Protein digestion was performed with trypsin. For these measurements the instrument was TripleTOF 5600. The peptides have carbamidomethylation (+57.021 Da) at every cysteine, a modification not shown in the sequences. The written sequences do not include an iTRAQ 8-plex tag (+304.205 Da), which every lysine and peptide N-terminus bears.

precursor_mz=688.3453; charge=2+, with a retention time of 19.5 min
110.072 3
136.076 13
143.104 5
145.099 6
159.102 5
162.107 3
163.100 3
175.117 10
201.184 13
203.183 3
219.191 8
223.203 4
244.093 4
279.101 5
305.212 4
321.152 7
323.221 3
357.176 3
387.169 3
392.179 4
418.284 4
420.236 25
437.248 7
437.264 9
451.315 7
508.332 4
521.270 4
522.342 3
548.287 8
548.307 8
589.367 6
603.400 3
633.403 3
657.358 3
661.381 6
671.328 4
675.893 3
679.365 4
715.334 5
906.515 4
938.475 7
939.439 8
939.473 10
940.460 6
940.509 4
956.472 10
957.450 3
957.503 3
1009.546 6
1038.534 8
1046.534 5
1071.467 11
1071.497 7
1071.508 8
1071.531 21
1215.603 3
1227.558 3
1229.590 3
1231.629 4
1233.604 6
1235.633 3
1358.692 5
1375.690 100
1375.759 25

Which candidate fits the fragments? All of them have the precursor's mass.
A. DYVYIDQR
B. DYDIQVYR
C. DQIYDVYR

C = DQIYDVYR.

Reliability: confident, 98%
Explained peaks: 175.117 y1, 437.248 y3, 715.334 y5, 956.472 y7, 420.236 b1, 548.307 b2, 661.381 b3, 939.473 b5, 1038.534 b6, 321.152 y2-NH3, 938.475 y7-H2O, 939.439 y7-NH3, 679.365 p-H2O 2+, 392.179 int IYD, 136.076 Y immonium, 305.212 intact tag